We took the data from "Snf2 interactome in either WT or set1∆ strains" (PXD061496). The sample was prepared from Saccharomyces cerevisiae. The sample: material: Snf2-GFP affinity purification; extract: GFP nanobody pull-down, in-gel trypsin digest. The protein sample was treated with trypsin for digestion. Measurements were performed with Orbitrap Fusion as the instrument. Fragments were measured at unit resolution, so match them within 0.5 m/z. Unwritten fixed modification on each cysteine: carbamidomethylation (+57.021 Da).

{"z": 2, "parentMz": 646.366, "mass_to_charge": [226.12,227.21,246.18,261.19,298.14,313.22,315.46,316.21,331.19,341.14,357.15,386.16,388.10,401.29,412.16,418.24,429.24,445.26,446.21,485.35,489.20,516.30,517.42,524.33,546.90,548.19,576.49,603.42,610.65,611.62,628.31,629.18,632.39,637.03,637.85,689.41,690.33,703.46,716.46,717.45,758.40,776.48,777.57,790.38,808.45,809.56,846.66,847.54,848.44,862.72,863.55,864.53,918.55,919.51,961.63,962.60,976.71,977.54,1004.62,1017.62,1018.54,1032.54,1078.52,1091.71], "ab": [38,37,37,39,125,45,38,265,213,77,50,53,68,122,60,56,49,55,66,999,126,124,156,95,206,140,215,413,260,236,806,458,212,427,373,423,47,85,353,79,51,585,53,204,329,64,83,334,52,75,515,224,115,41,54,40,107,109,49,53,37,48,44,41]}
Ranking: {"LSEDMSLKLKK": "firm, 98%"}
Molecular formula: C56H102N14O18S | Calculated monoisotopic mass: 1290.7217 Da | Intensity explained: 23% | Cleavages seen: 7 of 10 | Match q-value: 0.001 | Organism: Saccharomyces cerevisiae
Ion assignments:
315.46  y5(2+)
388.10  y3
445.26  b4
516.30  y4
548.19  a5
637.03  prec-H2O(2+)
716.46  y6
717.45  y6 iso1
758.40  b7-H2O
776.48  b7
777.57  b7 iso1
847.54  y7
848.44  y7 iso1
1017.62  b9
1018.54  b9 iso1
1091.71  y9